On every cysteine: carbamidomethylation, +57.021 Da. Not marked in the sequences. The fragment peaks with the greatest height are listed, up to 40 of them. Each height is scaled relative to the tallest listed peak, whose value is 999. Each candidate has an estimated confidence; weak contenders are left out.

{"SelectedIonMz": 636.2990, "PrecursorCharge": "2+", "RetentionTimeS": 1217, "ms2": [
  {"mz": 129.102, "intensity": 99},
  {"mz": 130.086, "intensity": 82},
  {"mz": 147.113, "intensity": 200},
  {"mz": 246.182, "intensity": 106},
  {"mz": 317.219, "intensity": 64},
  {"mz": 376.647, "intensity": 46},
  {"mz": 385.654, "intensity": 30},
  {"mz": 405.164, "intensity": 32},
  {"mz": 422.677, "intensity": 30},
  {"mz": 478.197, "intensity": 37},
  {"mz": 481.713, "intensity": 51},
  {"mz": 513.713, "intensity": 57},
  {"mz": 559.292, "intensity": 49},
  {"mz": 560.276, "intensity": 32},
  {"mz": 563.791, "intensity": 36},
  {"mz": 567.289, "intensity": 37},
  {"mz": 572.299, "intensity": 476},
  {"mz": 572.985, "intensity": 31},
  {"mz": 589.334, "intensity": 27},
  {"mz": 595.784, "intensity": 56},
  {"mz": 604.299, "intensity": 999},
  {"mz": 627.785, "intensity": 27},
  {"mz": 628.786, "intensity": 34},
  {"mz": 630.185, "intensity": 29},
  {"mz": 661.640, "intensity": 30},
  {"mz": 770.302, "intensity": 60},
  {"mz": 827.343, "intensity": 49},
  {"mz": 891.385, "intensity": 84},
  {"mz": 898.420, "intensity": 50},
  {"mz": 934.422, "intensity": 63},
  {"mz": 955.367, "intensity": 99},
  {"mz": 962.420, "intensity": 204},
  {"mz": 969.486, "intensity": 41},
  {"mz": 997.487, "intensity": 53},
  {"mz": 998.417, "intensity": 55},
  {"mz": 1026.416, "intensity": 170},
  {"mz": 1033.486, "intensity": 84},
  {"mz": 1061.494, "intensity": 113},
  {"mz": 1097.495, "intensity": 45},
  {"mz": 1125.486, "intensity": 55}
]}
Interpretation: RMM(ox)M(ox)TSGQAVK
How sure: 0.40
Alternatives: RM(ox)MM(ox)TSGQAVK 0.35; RM(ox)M(ox)MTSGQAVK 0.25
Measured neutral mass: 1270.583 Da
Fragment annotation under the best match:
| m/z | ion |
|---|---|
| 129.102 | y1-H2O |
| 130.086 | y1-NH3 |
| 147.113 | y1 |
| 246.182 | y2 |
| 317.219 | y3 |
| 376.647 | b6-H2O 2+ |
| 385.654 | b6 2+ |
| 405.164 | b7-H2O 2+ |
| 478.197 | b8 2+ |
| 513.713 | b9 2+ |
| 572.299 | y6-NH3 |
| 589.334 | y6 |
| 604.299 | p-CH4SO 2+ |
| 627.785 | p-NH3 2+ |
| 770.302 | b6 |
| 891.385 | b8-CH4SO |
| 962.420 | b9-CH4SO |
| 998.417 | a9 |
| 1026.416 | b9 |
| 1061.494 | b10-CH4SO |
| 1097.495 | a10 |
| 1125.486 | b10 |

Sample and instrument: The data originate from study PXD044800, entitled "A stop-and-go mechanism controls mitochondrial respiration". The sample is from Saccharomyces cerevisiae. Protein digestion was performed with trypsin. Acquisition instrument: Orbitrap Exploris 480.